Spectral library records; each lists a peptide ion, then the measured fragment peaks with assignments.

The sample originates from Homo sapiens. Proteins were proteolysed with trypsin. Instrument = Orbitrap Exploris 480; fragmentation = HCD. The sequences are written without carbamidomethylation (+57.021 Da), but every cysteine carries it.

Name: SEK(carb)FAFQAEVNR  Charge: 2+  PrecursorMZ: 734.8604
(120.080, 8) "imm. F"
(120.174, 4)
(127.086, 26)
(129.102, 20)
(144.112, 16)
(175.118, 9) "y1"
(186.123, 25) "internal VN-28"
(189.086, 11) "a2"
(214.118, 32) "internal VN"
(217.081, 14) "b2"
(226.117, 16)
(234.107, 7)
(274.153, 7)
(289.160, 13) "y2"
(302.148, 7)
(313.185, 38)
(315.201, 5)
(326.133, 11)
(371.154, 21) "b3-17"
(373.184, 6)
(386.247, 5)
(388.181, 37) "b3"
(388.231, 9) "y3"
(390.213, 4) "internal K(carb)FA"
(426.270, 4)
(492.245, 5)
(517.271, 19) "y4"
(521.772, 7)
(535.247, 7) "b4"
(563.280, 4)
(571.250, 7)
(578.306, 5)
(588.308, 40) "y5"
(589.289, 7)
(605.321, 8)
(606.289, 5) "b5"
(618.309, 4) "y10-17(2+)"
(626.824, 4) "y10(2+)"
(678.303, 5)
(698.359, 5) "y6-18"
(699.338, 7) "y6-17"
(713.358, 17)
(716.366, 50) "y6"
(718.317, 5)
(726.272, 6)
(727.316, 5)
(728.340, 7)
(839.366, 4)
(853.385, 6)
(863.433, 91) "y7"
(917.438, 5) "y8-17"
(934.469, 100) "y8"
(954.431, 11)
(1042.536, 49)
(1064.494, 5)
(1065.476, 4)
(1066.499, 5)
(1081.538, 94) "y9"
(1155.618, 19)
(1235.599, 6)
(1236.620, 5)
(1245.547, 26)
(1252.642, 6) "y10"
(1254.685, 14)
Certainty: highly likely, 90%

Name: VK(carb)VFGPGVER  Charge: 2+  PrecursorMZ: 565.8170
(110.071, 3)
(117.102, 3)
(120.080, 9) "imm. F"
(127.086, 18)
(129.102, 14)
(136.075, 2)
(144.113, 2)
(147.112, 4)
(175.118, 5) "y1"
(176.106, 3)
(197.128, 3)
(200.103, 4)
(214.154, 2)
(219.148, 3) "internal VF-28"
(221.128, 5)
(226.155, 7)
(227.679, 2)
(228.170, 6)
(231.113, 2)
(237.123, 2)
(243.179, 2) "a2"
(247.143, 2) "internal VF"
(248.161, 4)
(249.123, 2)
(254.149, 26) "b2-17"
(271.176, 43) "b2"
(279.156, 2) "y5(2+)"
(299.169, 3)
(304.162, 3) "y2"
(305.179, 2)
(327.238, 2)
(353.218, 8) "b3-17"
(362.201, 4)
(370.245, 13) "b3"
(381.197, 2) "y7(2+)"
(392.190, 3)
(401.215, 2) "internal VFGP"
(402.177, 3)
(403.231, 2) "y3"
(419.224, 2)
(420.187, 2)
(446.241, 2)
(458.233, 2)
(494.782, 3)
(516.281, 2) "y9(2+)"
(544.310, 6)
(548.283, 9)
(556.314, 5) "b5-18"
(557.304, 21) "y5"
(558.300, 7)
(597.297, 2) "y6-17"
(614.324, 43) "y6"
(676.382, 2)
(744.374, 2) "y7-17"
(761.391, 83) "y7"
(775.363, 2)
(810.410, 3)
(860.460, 100) "y8"
(880.434, 2)
(881.440, 8)
(882.459, 2)
(982.492, 2)
(1014.530, 6) "y9-17"
(1031.552, 2) "y9"
Certainty: highly likely, 90%

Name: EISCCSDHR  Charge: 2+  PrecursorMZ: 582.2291
(110.071, 11) "imm. H"
(112.087, 4) "imm. R-17"
(120.080, 53)
(127.086, 5)
(129.065, 5)
(129.102, 7)
(133.043, 11) "imm. C(cam)"
(136.075, 48)
(147.112, 6)
(159.113, 11)
(175.118, 21) "y1"
(191.117, 6)
(197.127, 20)
(215.138, 86) "a2"
(225.122, 6) "b2-18"
(227.673, 5)
(243.132, 14) "b2"
(247.108, 8)
(248.069, 6) "internal SC"
(312.179, 52) "y2"
(337.635, 4) "y5(2+)"
(372.186, 7)
(373.181, 5)
(381.189, 8)
(390.207, 10)
(417.650, 18) "y6(2+)"
(427.204, 4) "y3"
(452.161, 5) "y7-18(2+)"
(454.175, 4)
(461.167, 59) "y7(2+)"
(514.234, 16) "y4"
(517.709, 9) "y8(2+)"
(518.233, 7)
(518.729, 4)
(535.259, 8)
(536.250, 6)
(541.253, 4)
(553.272, 16)
(564.220, 9)
(564.711, 5)
(573.224, 54) "parent-18(2+)"
(576.622, 15)
(576.952, 14)
(624.284, 9)
(642.302, 14)
(643.290, 4)
(664.299, 30)
(674.263, 38) "y5"
(682.312, 10)
(683.305, 4)
(701.392, 12)
(771.347, 8)
(772.365, 6)
(789.372, 8)
(809.349, 5)
(817.266, 5) "y6-17"
(827.366, 9)
(828.355, 6)
(834.295, 26) "y6"
(903.328, 4)
(916.484, 8)
(918.416, 13)
(921.326, 100) "y7"
(956.405, 13)
Certainty: almost certain, 99%

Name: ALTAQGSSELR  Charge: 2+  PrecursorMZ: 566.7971
(136.075, 52)
(145.097, 2)
(147.044, 1)
(153.102, 1)
(157.133, 8) "a2"
(173.092, 2)
(175.119, 1) "y1"
(181.061, 2)
(181.097, 29)
(185.128, 8) "b2"
(201.105, 5)
(225.098, 1)
(226.154, 1)
(229.100, 4)
(255.145, 1)
(258.076, 3)
(264.134, 2)
(268.166, 3) "b3-18"
(272.171, 2)
(275.102, 9)
(286.175, 4) "b3"
(288.202, 2) "y2"
(292.128, 19)
(323.209, 1)
(339.203, 3) "b4-18"
(358.141, 5)
(379.694, 2) "y7-18(2+)"
(388.698, 2) "y7(2+)"
(420.704, 24)
(438.271, 1)
(465.735, 1) "y9-18(2+)"
(466.234, 2)
(475.725, 3)
(483.266, 19)
(522.781, 1)
(548.355, 1)
(557.798, 3) "parent-18(2+)"
(563.256, 1)
(591.308, 2) "y5"
(612.307, 10)
(648.329, 15) "y6"
(743.348, 8)
(758.364, 1)
(759.354, 3) "y7-17"
(776.385, 11) "y7"
(823.376, 2)
(840.401, 100)
(847.426, 9) "y8"
(948.468, 11) "y9"
(951.431, 3)
Certainty: almost certain, 99%

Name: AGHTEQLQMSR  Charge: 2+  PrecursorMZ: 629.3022
(110.071, 52) "imm. H"
(110.278, 5)
(138.065, 3)
(175.119, 7) "y1"
(195.087, 5) "internal GH"
(197.102, 3)
(222.134, 3)
(235.145, 3)
(238.127, 4) "a3"
(239.113, 6) "internal HT"
(245.123, 3) "y2-17"
(248.114, 11) "b3-18"
(262.150, 7) "y2"
(266.124, 47) "b3"
(323.145, 3)
(339.175, 3) "a4"
(349.160, 3) "b4-18"
(367.171, 18) "b4"
(393.191, 9) "y3"
(411.714, 3)
(468.218, 3) "a5"
(473.742, 10)
(478.204, 8) "b5-18"
(496.215, 8) "b5"
(521.248, 17) "y4"
(547.759, 4)
(556.267, 59) "y9-18(2+)"
(557.261, 3)
(565.273, 67) "y9(2+)"
(566.284, 3)
(576.269, 6)
(584.780, 12) "y10-18(2+)"
(588.334, 4)
(593.780, 13) "y10(2+)"
(602.777, 5)
(607.366, 3)
(611.294, 5)
(611.787, 11)
(620.297, 84) "parent-18(2+)"
(624.268, 6) "b6"
(634.330, 17) "y5"
(737.358, 8) "b7"
(744.382, 3) "y6-18"
(745.381, 3)
(762.390, 30) "y6"
(822.422, 3)
(840.434, 5)
(847.391, 3)
(849.425, 5)
(865.417, 8) "b8"
(873.425, 3) "y7-18"
(891.432, 59) "y7"
(911.507, 6)
(928.438, 3)
(939.499, 4)
(946.481, 15)
(948.455, 3)
(974.467, 7) "y8-18"
(975.456, 7) "y8-17"
(992.215, 3)
(992.481, 100) "y8"
(1002.467, 7)
(1043.506, 3)
(1065.463, 3) "b10-18"
Certainty: almost certain, 99%